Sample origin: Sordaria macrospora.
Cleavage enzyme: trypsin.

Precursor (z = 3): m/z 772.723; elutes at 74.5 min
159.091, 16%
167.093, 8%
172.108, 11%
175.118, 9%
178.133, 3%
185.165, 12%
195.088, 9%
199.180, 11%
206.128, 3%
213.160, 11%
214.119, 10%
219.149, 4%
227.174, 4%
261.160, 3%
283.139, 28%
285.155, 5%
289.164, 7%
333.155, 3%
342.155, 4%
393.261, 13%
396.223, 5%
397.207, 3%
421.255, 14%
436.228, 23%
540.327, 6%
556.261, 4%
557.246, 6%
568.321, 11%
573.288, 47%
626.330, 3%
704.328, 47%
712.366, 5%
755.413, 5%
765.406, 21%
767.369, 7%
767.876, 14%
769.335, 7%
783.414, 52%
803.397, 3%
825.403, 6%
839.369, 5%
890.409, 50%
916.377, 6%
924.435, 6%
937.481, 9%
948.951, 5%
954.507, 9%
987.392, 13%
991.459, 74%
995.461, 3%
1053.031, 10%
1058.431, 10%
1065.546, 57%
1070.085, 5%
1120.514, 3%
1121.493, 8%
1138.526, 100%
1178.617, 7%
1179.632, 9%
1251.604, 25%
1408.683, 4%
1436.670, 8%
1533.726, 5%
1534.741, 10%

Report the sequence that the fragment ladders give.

The precursor sits at m/z 772.723 with charge 3+, so the neutral mass is 2315.147 Da.

y ions in order from the C-terminus, measured from water plus a proton (19.018):
y1 175.118: +156.100 = R
y2 289.164: +114.046 = N
y3 436.228: +147.064 = F
y4 573.288: +137.060 = H
y5 704.328: +131.040 = M
y6 890.409: +186.081 = W
y7 991.459: +101.050 = T
y8 1138.526: +147.067 = F
y9 1251.604: +113.078 = L/I
y11 1436.670: +185.066 = a gap consistent with A + N, or G + Q
y12 1533.726: +97.056 = P
The whole peptide (MH+) lies 782.43 above the last y ion, matching a gap, left open

b series | from N-terminus | start H+ (1.007):
b2 227.174: +226.167 = maybe L/I + L/I
b4 421.255: +194.081 = a gap consistent with G + H
b5 568.321: +147.066 = F
b7 712.366: +144.045 = a gap consistent with G + S
b8 783.414: +71.048 = A
b10 937.481: +154.067 = a gap consistent with G + P
b11 1065.546: +128.065 = Q
b12 1178.617: +113.071 = L/I

Between the cleavages of b 937.481 and y 1436.670, by the precursor mass: 56.99 = G

From these steps alone: (226.167 Da)(194.081 Da)F(144.045 Da)APGQLFTWMHFNR. I and L are not distinguished.

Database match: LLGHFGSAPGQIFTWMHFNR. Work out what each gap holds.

- LL: calculated 226.168, observed 226.167
- GH: calculated 194.080, observed 194.081
- GS: calculated 144.053, observed 144.045
Total: 2315.142 Da calculated, 2315.147 Da from the precursor.

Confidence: confident, 99%
Peaks accounted for: y8 = 1138.53 | y7 = 991.46 | b11 = 1065.55 | b8 = 783.41 | y6 = 890.41 | y4 = 573.29 | y5 = 704.33 | internal-PGQ = 283.14 | y9 = 1251.60 | y3 = 436.23 | b8-H2O = 765.41 | imm(W) = 159.09 | b4 = 421.26 | a4 = 393.26 | a2 = 199.18 | b5 = 568.32 | y12 M+1 = 1534.74 | internal-GH = 195.09 | y1 = 175.12 | b10 = 937.48 | y8-NH3 = 1121.49 | internal-GH-CO = 167.09 | y11 = 1436.67 | y12^2 = 767.37 | b12 = 1178.62 | y2 = 289.16 | a5 = 540.33 | y12 = 1533.73 | b7 = 712.37 | internal-PGQI = 396.22 | a8 = 755.41 | internal-GHF = 342.16 | b2 = 227.17 | y4-NH3 = 556.26 | internal-IF = 261.16 | y8-H2O = 1120.51